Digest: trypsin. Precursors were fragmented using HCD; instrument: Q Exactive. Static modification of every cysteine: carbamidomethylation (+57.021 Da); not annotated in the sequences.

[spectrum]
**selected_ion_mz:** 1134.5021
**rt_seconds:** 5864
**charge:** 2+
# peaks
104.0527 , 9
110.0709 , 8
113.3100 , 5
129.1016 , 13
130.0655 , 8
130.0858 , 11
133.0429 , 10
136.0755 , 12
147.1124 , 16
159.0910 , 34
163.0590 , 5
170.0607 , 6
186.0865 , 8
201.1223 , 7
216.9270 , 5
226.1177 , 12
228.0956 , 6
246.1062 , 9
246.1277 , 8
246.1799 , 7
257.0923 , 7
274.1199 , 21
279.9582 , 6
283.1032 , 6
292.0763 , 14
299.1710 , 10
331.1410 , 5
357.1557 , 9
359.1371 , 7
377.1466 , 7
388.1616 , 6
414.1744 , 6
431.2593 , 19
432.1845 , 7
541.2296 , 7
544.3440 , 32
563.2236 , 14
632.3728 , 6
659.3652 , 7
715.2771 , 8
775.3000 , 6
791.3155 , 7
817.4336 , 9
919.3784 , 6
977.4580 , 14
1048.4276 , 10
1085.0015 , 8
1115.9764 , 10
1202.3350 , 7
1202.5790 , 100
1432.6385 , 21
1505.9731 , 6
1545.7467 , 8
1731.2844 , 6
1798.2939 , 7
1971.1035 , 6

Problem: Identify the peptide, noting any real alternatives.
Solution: WSGTMCLTEPQCGTDLGQVK (0.99)

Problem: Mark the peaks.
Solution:
  1202.5790 y11
  159.0910 W immonium
  544.3440 y5
  274.1199 b2
  431.2593 y4
  147.1124 y1
  292.0763 MC internal
  977.4580 y9
  563.2236 b5
  129.1016 y1-H2O
  226.1177 PQ internal
  130.0858 y1-NH3
  133.0429 C(cam) immonium
  1048.4276 b9-H2O
  299.1710 LGQ internal
  246.1062 SGT internal
  104.0527 M immonium
  817.4336 y8
  1545.7467 y14
  186.0865 GQ internal
  246.1277 a2
  246.1799 y2
  432.1845 b4
  377.1466 SGTM internal
  659.3652 y6
  919.3784 b8-H2O
  228.0956 SGT-H2O internal
  414.1744 b4-H2O
  331.1410 b3

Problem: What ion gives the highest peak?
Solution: The peak at m/z 1202.5790 is assigned to y11, which represents the last 11 residues (PQCGTDLGQVK), charge 1+.